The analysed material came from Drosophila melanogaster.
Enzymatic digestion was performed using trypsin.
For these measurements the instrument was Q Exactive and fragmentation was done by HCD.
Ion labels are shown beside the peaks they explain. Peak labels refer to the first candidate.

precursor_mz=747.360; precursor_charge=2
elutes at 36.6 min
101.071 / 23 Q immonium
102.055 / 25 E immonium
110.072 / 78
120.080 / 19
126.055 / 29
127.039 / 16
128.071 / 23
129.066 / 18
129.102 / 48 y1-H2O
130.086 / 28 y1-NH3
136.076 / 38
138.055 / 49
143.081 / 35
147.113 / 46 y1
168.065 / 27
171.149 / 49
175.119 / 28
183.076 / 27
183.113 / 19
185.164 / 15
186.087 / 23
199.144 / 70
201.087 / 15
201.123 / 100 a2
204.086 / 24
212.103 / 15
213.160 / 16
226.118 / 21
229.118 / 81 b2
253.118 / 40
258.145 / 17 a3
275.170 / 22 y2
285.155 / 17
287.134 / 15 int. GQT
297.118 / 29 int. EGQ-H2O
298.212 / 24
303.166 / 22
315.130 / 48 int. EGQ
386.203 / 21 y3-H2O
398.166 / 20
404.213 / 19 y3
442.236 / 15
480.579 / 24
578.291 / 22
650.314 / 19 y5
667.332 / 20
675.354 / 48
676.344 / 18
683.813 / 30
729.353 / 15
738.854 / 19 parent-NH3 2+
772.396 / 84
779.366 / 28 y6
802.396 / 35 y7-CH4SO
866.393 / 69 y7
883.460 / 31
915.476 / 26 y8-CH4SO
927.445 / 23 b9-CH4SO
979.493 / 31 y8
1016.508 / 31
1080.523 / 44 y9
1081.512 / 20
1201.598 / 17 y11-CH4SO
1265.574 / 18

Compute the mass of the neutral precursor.
Neutral mass: 1492.705 Da; formula: (m/z − 1.00728) × 2.

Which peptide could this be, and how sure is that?
VEGQTLSEM[+15.9949]VEQK (prob. 99%)

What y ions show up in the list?
y1, y2, y3, y5, y6, y7, y8 and y9.

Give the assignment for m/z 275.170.
It is y2 at m/z 275.170: the last 2 residues (QK), charge 1+.

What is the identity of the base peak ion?
The peak at m/z 201.123 is the ion a2, which here means the first 2 residues (VE), charge 1+, minus CO.

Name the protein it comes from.
Ribosomal RNA processing protein 1 homolog (Nnp-1, Q9VJZ7), residues 373 to 385.